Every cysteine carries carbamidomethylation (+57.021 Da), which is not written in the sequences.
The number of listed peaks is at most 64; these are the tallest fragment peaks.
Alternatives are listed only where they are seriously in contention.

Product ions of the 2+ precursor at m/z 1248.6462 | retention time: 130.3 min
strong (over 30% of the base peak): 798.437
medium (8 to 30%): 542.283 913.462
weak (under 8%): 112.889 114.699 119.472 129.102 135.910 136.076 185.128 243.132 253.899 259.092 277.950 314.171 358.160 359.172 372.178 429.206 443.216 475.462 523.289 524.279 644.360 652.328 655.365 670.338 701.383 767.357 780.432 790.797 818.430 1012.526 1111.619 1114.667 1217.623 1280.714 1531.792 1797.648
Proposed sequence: ALEEVIYFASYVVVDPGPTGLEK (99%)
Calculated mass: 2495.2836 Da
Intensity explained: 78%
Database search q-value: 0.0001
Observed mass: 2495.278 Da
Stretches of unproven order: A1-L2, A9-V13, P18-K23
Peaks accounted for:
129.102 y1-H2O
136.076 imm Y
185.128 b2
243.132 int LE
259.092 int EE
314.171 b3
358.160 int EEV
372.178 int LEE
443.216 b4
523.289 int VIYF
542.283 b5
644.360 y6
655.365 b6
701.383 y7
780.432 y8-H2O
798.437 y8
818.430 b7
913.462 y9
1012.526 y10
1531.792 y15

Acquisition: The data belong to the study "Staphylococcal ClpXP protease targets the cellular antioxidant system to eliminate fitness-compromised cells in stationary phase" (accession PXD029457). The sample was obtained from Staphylococcus aureus. Digestion protease: trypsin. Source instrument: Orbitrap Fusion Lumos.